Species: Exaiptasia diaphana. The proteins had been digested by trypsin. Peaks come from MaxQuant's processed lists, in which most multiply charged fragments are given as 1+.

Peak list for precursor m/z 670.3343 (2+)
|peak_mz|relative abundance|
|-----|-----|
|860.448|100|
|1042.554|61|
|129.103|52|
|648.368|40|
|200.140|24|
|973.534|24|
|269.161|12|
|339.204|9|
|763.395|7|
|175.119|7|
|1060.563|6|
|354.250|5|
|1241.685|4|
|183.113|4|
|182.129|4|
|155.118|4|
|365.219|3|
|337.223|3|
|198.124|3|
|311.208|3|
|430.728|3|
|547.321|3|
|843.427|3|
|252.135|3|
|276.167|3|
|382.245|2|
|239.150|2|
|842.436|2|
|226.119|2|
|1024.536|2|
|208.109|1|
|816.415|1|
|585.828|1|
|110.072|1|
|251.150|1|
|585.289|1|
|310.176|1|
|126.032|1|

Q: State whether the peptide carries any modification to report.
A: Yes, modified as follows: phosphorylation on S3.

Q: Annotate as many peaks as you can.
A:
  175.119 y1
  182.129 b2-H2O
  183.113 b2-NH3
  200.140 b2
  269.161 b3-H3PO4
  276.167 y2
  382.245 b4-H3PO4
  430.728 y8^2+
  547.321 y5
  585.289 int(PDTGTL)
  585.828 y11-H3PO4^2+
  648.368 y6
  763.395 y7
  842.436 y8-H2O
  843.427 y8-NH3
  860.448 y8
  973.534 y9
  1042.554 y10-H3PO4

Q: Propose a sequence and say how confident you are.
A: AKS[Phospho]LPDTGTLTR (confident, 99%)

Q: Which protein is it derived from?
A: Uncharacterized protein (A0A913XYU2), residues 38 to 49 (not unique: other genes encoding it, 3).

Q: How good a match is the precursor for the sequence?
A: A theoretical m/z of 670.3345 puts the error at -0.3 ppm.